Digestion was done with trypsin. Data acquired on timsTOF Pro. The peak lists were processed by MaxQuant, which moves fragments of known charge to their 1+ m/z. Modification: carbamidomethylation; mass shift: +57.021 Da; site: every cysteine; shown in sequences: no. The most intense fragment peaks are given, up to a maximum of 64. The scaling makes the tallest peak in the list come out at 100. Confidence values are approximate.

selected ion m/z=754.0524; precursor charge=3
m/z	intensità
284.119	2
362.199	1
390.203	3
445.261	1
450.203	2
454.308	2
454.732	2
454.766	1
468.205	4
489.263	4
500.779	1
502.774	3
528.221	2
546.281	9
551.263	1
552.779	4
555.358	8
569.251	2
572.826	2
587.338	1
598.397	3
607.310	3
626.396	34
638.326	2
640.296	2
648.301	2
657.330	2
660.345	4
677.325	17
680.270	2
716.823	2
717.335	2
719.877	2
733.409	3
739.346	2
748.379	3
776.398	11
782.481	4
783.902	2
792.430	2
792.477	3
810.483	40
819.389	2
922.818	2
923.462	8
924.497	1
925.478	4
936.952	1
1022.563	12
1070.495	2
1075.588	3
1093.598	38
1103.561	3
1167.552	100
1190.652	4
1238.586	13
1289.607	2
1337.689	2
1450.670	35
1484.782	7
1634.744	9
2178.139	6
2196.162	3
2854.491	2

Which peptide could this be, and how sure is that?
RVVVTAPSPDAPM[Oxidation]FVMGVNEK (confidence 0.99)

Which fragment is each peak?
y3 390.203, b9-H2O++ 445.261, b4 454.308, int. PSPDA 468.205, y4 489.263, b10-H2O++ 502.774, y5 546.281, b5 555.358, b6 626.396, b13-H2O++ 660.345, y6 677.325, y13-H2O++ 716.823, y13-NH3++ 717.335, precursor-NH3+++ 748.379, y7 776.398, a8 782.481, b15-NH3++ 783.902, b8-H2O 792.477, b8 810.483, y8 923.462, b10 1022.563, y9 1070.495, b11-H2O 1075.588, b11 1093.598, y10-CH4SO 1103.561, y10 1167.552, b12 1190.652, y11 1238.586, b13 1337.689, y13 1450.670, y15 1634.744

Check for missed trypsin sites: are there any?
1, namely after R1.